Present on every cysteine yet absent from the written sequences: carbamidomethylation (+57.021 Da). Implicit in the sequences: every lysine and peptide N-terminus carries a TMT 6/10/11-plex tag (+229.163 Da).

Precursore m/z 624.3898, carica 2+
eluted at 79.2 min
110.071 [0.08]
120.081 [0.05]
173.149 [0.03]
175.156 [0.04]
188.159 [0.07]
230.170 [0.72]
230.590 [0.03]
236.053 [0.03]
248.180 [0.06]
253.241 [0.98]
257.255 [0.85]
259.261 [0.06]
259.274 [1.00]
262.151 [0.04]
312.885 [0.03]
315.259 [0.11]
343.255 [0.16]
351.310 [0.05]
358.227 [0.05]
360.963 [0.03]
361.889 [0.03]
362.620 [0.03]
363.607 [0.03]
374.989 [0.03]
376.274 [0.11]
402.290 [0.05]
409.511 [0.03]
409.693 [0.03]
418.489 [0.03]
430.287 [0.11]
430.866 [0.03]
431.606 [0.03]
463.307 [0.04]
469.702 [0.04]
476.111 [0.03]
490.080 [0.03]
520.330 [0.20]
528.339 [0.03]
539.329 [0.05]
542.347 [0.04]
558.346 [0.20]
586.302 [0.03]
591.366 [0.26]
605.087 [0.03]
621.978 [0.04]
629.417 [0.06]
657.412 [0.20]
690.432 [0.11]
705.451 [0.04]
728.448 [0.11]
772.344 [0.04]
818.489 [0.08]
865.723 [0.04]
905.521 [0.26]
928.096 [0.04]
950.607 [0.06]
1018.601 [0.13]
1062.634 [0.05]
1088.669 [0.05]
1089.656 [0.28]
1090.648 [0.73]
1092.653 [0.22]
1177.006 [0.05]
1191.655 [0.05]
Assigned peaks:
* 230.170 = tag ion
* 315.259 = a1
* 343.255 = b1
* 376.274 = y1
* 402.290 = a2
* 430.287 = b2
* 463.307 = y2
* 520.330 = y3
* 558.346 = b3
* 591.366 = y4
* 629.417 = a4
* 657.412 = b4
* 690.432 = y5
* 728.448 = b5
* 818.489 = y6
* 905.521 = y7
Proposed sequence: LSQVAGSK
Assignment confidence: 0.99
Mods: only the fixed ones | Formula: C49[13C]8H100N12[15N]2O16 | Monoisotopic mass: 1246.7651 Da | Backbone bonds with an ion: 7 of 7 | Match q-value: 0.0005 | Protein match: Mitochondria-eating protein (MGAL_10B029601, A0A8B6GJI5) | Taxon: Mytilus galloprovincialis | Neutral mass: 1246.765 Da | Order taken from the database: none

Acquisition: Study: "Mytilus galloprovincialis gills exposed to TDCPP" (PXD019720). The analysed material came from Mytilus galloprovincialis. The sample: run type: fraction series; material: gills; mixed conditions: control, solvent control (acetone) and TDCPP 10 µg/L at 7 and 28 days; extract: high pH reversed-phase peptide fraction; fraction: fraction 6. The protease here was trypsin. What were the spectra measured on? LTQ Orbitrap Elite.